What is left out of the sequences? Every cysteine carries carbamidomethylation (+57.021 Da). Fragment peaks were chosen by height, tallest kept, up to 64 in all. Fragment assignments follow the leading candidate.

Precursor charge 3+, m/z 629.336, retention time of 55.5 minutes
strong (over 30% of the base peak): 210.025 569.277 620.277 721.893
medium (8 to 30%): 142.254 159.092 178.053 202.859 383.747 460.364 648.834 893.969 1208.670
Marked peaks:
immonium W: 159.092
y13^2: 721.893
y16^2: 893.969
y11: 1208.670
Interpretation: VSWAPHTTEKKQGAFAK
Match confidence: low, 60%
Precursor neutral mass: 1884.986 Da

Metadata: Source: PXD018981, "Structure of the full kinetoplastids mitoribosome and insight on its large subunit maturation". Species listed for the study: Leishmania tarentolae and Trypanosoma cruzi cruzi. The protease used was trypsin. Run on Q Exactive.